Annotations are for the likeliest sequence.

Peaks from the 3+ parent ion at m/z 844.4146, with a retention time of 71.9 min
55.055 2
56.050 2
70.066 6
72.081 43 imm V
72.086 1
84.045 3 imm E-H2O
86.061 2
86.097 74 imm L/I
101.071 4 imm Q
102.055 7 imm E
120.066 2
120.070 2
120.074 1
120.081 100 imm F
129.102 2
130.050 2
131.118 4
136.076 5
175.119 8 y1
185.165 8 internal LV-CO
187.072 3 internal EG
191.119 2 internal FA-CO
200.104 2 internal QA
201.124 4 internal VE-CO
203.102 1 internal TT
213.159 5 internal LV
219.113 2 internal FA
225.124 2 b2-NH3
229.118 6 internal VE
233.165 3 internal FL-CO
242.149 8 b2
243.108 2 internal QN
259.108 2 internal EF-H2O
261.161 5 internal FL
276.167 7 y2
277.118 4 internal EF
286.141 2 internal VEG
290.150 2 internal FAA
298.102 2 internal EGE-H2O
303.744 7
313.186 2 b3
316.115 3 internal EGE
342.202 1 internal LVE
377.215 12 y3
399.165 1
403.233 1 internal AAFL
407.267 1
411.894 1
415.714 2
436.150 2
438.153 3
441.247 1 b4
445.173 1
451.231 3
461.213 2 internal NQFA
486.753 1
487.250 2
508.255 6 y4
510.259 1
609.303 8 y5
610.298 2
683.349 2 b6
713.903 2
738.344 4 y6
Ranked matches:
1) LQAQNQFAAFLVEGEFETMTTR [0.90]
Chemical formula: C112H171N29O36S | Theoretical neutral mass: 2530.2162 Da | Share of listed intensity explained: 86% | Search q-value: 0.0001 | Precursor neutral mass: 2530.222 Da | Stretches of unproven order: L1-Q2, N5-Q6, F7-F16

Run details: Material from Fructobacillus tropaeoli was analysed. Conditions of this sample: strain: CRL 2034; material: cell-free extract; medium: MRSf; time: 24 h growth; extract: size-exclusion chromatography selenium peak fraction, trypsin digest. Proteins were cut into peptides with trypsin. Setup: Q Exactive HF, HCD.